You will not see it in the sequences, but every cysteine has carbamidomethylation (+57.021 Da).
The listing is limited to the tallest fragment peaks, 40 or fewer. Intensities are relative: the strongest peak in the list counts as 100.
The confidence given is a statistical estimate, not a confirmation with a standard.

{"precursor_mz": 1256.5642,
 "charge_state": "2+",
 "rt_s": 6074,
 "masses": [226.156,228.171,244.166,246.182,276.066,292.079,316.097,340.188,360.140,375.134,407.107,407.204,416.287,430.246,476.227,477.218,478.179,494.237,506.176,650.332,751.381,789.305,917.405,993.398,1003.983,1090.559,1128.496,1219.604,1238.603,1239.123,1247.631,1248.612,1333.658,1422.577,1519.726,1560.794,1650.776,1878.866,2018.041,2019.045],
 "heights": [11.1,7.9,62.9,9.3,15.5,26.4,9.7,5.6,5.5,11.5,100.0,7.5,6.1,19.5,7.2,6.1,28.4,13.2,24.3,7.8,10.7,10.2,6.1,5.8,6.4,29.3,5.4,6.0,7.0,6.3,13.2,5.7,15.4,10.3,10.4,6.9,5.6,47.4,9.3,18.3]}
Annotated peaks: 226.16 -> y2-H2O; 228.17 -> VK internal; 244.17 -> y2; 276.07 -> CD internal; 292.08 -> b2; 340.19 -> EPL internal; 360.14 -> PMM internal; 375.13 -> CDV internal; 407.11 -> b3; 430.25 -> y3; 478.18 -> a4; 506.18 -> b4; 650.33 -> y5; 751.38 -> y6; 789.31 -> PMMWNE internal; 993.40 -> b8; 1003.98 -> y16^2; 1090.56 -> y9; 1219.60 -> y10; 1333.66 -> y11; 1422.58 -> b11; 1519.73 -> y12; 1650.78 -> y13; 1878.87 -> y15
Rank 1: MCDVKPMMWNEPLETGYWPK
Probability correct: 0.99
Chemical formula: C113H166N26O31S4; Calculated mass: 2511.1095 Da; Intensity explained: 78%; Bonds covered: 13 of 19; Precursor neutral mass: 2511.114 Da; Order not shown by the fragments: M1-C2, P6-M7, P12-E14, G16-Y17, P19-K20

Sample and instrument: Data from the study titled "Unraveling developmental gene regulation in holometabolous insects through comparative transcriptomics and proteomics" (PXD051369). The sample was sourced from Bombyx mori. The sample: material: whole animal; time: pupa, day 3 post-pupation; stage: pupa. Cleaved with trypsin. Precursors were fragmented using HCD; instrument: Orbitrap Exploris 480.